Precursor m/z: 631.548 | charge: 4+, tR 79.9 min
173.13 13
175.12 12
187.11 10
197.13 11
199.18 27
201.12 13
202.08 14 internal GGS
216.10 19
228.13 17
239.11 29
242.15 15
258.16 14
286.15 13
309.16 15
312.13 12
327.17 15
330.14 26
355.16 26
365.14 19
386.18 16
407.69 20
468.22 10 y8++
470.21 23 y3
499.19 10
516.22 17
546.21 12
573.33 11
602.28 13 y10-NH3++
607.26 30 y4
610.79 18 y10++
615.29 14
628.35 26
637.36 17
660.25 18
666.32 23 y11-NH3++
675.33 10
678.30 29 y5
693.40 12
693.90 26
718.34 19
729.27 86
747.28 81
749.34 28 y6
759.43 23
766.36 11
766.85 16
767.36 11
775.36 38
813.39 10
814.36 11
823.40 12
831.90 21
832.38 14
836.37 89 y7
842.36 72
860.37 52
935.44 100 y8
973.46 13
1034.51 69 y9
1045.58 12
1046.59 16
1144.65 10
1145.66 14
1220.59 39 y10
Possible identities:
1. SHFC[Carbamidomethyl]GGSLISEQWVVSAAHC[Carbamidomethyl]YK (0.90)
Modifications: carbamidomethylation on C4 and carbamidomethylation on C20
Monoisotopic mass: 2522.1471 Da
Share of listed intensity explained: 31%
Taxon: Homo sapiens
Order not shown by the fragments: S1-Q12, C20-K22

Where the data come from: Sample source (organism): Homo sapiens. Conditions of this sample: material: colon mucosal biopsy (sigmoid colon); clinical group: healthy; treatment: formalin-fixed paraffin-embedded; time: 0 min before stabilization; method: label-free nanoLC-MS/MS, Q Exactive Plus, positive HCD. Ions fragmented via HCD.